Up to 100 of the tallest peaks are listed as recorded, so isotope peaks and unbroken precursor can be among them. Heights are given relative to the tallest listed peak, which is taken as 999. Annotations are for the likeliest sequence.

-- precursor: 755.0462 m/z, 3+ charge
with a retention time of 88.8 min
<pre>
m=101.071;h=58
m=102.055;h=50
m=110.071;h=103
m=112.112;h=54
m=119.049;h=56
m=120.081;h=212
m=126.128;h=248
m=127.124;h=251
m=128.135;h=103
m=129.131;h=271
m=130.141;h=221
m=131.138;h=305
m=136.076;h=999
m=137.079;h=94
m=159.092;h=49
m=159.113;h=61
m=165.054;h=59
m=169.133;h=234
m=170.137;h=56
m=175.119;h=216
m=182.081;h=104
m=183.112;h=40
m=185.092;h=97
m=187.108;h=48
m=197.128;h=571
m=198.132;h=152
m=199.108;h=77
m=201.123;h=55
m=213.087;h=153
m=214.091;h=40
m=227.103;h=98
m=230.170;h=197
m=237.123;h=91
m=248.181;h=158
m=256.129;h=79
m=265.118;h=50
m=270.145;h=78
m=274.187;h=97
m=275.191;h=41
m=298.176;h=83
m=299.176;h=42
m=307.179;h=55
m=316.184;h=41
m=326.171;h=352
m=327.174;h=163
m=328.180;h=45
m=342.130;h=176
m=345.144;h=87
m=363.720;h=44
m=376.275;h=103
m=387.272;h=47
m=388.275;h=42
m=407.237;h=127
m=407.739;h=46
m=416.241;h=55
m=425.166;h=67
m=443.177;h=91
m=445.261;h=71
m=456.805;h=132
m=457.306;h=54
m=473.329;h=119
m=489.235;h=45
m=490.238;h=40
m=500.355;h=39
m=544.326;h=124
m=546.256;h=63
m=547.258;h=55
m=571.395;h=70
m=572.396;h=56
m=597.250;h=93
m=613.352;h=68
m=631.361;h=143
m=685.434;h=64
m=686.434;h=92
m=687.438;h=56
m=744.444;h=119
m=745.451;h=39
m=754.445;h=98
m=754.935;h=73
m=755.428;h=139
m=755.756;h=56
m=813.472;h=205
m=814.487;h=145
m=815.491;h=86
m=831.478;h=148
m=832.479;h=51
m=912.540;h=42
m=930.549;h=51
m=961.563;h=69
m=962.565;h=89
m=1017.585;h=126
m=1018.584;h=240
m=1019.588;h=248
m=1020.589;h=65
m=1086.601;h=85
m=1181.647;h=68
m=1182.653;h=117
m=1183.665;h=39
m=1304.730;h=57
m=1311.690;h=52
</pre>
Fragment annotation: y1 at 182.081 | y2 at 345.144 | b2 at 445.261 | b3 at 544.326 | b4 at 631.361 | b5 at 744.444 | b6 at 831.478 | b7 at 930.549 | b8 at 1017.585 | b11 at 1304.730 | b4-H2O at 613.352 | b6-H2O at 813.472 | b7-H2O at 912.540 | b9-H2O at 1086.601 | int VTP at 298.176 | int PED at 342.130 | int TPED at 443.177 | immonium Q at 101.071 | immonium E at 102.055 | immonium Y at 136.076 | cleaved tag at 230.170 | tag reporter at 126.128 | tag reporter at 127.124 | tag reporter at 128.135 | tag reporter at 129.131 | tag reporter at 130.141 | tag reporter at 131.138 | immonium Y isotope at 137.079 | b5 isotope at 745.451 | b6 isotope at 832.479
Best hit: [TMT6plex]-SQVSLSVSSVTPEDTATYY
Confidence: 0.99
Mods: a TMT 6/10/11-plex tag on the N-terminus
Formula: C96[13C]4H156N21[15N]O37
Calculated monoisotopic mass: 2262.1106 Da
Explained intensity: 41%
Bond coverage: 10 of 18
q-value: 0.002
Specificity: one end was not made by the enzyme
Order not fixed by the main ion series: S1-Q2, S9-T11, P12-T17

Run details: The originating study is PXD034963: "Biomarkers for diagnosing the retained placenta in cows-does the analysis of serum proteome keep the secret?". Sample origin: Bos taurus. Recorded for this sample: material: serum; time: 12-24 h after calving; mixed groups: retained placenta and physiologic puerperium samples plus pooled internal standard. For digestion, trypsin was used. The instrument was Q Exactive.